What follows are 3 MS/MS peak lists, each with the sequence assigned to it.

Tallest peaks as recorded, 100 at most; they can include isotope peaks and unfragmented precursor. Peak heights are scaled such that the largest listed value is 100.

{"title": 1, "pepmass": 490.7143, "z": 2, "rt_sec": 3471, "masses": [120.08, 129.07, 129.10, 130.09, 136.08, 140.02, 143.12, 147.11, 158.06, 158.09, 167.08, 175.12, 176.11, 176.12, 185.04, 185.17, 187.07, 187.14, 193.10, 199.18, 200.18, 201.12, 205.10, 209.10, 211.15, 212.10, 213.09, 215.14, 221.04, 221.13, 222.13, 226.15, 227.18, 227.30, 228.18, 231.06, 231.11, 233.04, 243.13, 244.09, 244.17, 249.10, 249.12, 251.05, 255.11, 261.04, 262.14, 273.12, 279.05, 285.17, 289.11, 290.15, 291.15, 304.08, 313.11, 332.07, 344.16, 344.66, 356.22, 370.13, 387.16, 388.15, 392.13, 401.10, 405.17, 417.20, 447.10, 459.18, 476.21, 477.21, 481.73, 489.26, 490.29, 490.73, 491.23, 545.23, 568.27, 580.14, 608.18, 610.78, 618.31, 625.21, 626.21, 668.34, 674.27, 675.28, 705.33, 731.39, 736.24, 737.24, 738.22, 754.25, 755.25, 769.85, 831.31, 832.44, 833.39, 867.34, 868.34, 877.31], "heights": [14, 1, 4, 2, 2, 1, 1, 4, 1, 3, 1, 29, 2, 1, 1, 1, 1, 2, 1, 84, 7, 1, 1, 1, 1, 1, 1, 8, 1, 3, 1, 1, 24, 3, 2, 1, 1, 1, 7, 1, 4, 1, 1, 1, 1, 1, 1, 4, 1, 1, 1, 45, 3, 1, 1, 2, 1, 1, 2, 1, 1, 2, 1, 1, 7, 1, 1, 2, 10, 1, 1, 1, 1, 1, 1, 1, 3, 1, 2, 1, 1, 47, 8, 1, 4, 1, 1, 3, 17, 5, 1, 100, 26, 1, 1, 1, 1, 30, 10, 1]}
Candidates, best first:
- LLEC[Methylthio]ADDR (99%)
Ions assigned:
y6 754.25
a2 199.18
y5 625.21
y2 290.15
y7 867.34
y1 175.12
y6 iso1 755.25
b2 227.18
y6-18 736.24
y4 476.21
y7 iso1 868.34
y5 iso1 626.21
int LE-28 215.14
a2 iso1 200.18
int LE 243.13
y3 405.17
y6-18 iso1 737.24
y2-17 273.12
y2 iso1 291.15
y1-17 158.09
y4-17 459.18
y3-17 388.15
b2 iso1 228.18
b3 356.22
y5-17 608.18
y4 iso1 477.21
int EC[Methylthio]-28 251.05
y1 iso1 176.12
int LEC[Methylthio] 392.13
y3-18 387.16
int EC[Methylthio] 279.05
int EC[Methylthio]-18 261.04
int DD 231.06
y5^2+ 313.11
int AD 187.07
int C[Methylthio]A 221.04

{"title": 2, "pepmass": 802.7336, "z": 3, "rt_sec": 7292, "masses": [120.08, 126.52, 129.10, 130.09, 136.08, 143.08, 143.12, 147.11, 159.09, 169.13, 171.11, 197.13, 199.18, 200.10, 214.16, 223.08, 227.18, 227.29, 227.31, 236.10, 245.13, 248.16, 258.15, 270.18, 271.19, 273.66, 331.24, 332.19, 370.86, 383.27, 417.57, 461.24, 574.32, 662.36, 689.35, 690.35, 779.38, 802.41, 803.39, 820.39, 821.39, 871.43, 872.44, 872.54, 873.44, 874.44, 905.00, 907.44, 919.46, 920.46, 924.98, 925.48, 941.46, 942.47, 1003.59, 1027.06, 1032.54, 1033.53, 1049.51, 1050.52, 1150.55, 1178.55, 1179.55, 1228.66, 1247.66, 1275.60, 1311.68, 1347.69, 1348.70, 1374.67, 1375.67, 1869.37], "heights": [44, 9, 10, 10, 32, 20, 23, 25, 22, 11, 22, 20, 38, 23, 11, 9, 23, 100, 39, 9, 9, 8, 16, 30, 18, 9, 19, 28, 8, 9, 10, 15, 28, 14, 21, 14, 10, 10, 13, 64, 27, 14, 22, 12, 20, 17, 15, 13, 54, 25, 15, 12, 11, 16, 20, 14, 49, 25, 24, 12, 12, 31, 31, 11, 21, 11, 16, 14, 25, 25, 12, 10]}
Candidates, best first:
- AAGATWIQLDEPVLVMDLEGQK and a sodium ion in place of a proton (+21.982 Da), position not fixed by the fragments (90%)
Ions assigned:
y7 820.39
y8 919.46
y9 1032.54
b11 1178.55
b11 iso1 1179.55
y3 332.19
y5 574.32
y7 iso1 821.39
y1 147.11
b13 1374.67
y8 iso1 920.46
b10 1049.51
b3 200.10
immonium W 159.09
y6 689.35
b2 143.08
y2-17 258.15
y16^2+ 924.98
y4 461.24
y6 iso1 690.35
y16^2+ iso1 925.48
b10 iso1 1050.52
b13 iso1 1375.67
a11 1150.55
b12 1275.60
y11 1228.66
y1-18 129.10
y1-17 130.09

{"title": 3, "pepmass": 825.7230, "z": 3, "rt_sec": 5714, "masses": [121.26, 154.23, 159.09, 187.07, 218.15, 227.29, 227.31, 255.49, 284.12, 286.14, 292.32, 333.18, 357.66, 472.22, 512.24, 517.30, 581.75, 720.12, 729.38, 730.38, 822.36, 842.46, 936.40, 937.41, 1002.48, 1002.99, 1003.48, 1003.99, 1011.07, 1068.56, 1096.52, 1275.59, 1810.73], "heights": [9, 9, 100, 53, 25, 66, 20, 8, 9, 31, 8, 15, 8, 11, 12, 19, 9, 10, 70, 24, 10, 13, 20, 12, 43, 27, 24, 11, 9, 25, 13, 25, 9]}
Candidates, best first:
- DAVWPGWGHASENPELPDALDAK (90%)
Ions assigned:
immonium W 159.09
y7 729.38
b2 187.07
y19^2+ 1002.48
b3 286.14
y19^2+ iso1 1002.99
y10 1068.56
y2 218.15
y7 iso1 730.38
y19^2+ iso2 1003.48
y5 517.30
y3 333.18
y8 842.46
int PDALD 512.24
y19^2+ iso3 1003.99
b4 472.22
int PDA 284.12

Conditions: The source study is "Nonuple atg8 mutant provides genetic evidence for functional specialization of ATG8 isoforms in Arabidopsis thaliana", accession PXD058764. Sample species: Arabidopsis thaliana. The sample: strain: Col-0; material: seedlings, 7-day-old; extract: streptavidin pull-down of biotinylated proteins, on-bead trypsin digest. The digest was prepared with trypsin. Recorded with HCD fragmentation (instrument: Orbitrap Exploris 480).